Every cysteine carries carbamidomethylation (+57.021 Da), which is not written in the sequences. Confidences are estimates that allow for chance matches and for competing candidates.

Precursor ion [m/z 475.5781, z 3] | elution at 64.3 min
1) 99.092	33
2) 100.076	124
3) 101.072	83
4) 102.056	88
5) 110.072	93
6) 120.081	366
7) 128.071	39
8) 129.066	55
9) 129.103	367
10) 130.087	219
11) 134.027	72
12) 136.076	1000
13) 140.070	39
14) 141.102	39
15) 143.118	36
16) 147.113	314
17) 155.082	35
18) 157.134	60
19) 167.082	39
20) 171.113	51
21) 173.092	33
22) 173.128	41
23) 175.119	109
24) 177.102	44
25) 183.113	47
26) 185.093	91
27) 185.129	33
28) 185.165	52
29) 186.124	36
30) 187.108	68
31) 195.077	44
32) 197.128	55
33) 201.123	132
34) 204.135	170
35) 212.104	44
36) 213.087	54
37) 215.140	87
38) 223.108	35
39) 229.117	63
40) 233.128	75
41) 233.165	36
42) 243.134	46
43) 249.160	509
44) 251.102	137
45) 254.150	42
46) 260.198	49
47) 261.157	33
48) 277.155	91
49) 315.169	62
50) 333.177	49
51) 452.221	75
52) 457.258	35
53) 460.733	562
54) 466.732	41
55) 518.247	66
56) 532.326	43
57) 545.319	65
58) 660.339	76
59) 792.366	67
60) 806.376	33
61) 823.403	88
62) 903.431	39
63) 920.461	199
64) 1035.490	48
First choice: LYIDPYDRQNK (prob. 99%)
PTMs: none; Monoisotopic mass: 1423.7096 Da; Error: +2.0 ppm; Matched intensity: 61%; Bond coverage: 8 of 10; Residues the ladder does not order: L1-Y2, R8-Q9
Explained peaks:
136.076	imm(Y)
460.733	y7^2
249.160	a2
129.103	y1-H2O
147.113	y1
130.087	y1-NH3
920.461	y7
201.123	int. ID-CO
185.093	int. DP-CO
277.155	b2
823.403	y6
101.072	imm(Q)
660.339	y5
452.221	y7-NH3^2
518.247	y8^2
545.319	y4
229.117	int. ID
213.087	int. DP
1035.490	y8
903.431	y7-NH3
261.157	y2
806.376	y6-NH3

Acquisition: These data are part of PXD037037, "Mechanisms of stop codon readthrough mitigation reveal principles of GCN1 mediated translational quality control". The study covers Caenorhabditis elegans and Homo sapiens. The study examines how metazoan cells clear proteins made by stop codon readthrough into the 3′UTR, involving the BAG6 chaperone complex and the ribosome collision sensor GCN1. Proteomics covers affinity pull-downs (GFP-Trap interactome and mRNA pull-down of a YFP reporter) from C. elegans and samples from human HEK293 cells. The proteins had been digested by trypsin. Precursors were fragmented using HCD; instrument: Q Exactive HF.